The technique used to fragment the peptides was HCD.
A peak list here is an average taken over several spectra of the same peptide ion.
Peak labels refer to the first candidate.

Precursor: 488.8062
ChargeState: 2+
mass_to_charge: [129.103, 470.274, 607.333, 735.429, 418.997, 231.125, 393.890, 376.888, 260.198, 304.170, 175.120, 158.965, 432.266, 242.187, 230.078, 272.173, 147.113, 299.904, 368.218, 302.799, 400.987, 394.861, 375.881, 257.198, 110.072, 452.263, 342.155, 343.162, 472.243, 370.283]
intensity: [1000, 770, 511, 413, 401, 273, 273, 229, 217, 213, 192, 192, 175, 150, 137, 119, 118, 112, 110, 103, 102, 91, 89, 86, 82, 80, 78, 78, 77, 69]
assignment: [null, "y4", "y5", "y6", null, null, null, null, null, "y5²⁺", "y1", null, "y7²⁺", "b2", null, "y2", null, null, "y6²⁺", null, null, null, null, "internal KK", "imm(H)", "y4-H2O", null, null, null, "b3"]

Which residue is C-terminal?
It is arginine (R).

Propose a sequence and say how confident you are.
IKKHPTPR
Confidence in the match: 99%

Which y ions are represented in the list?
y1, y2, y4, y5, y6 and y7.

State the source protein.
2-oxoglutarate dehydrogenase E1 component (sucA, P0AFG3), residues 477 to 484.

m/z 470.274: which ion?
Identity of m/z 470.274: y4 - the last 4 residues (PTPR), charge 1+.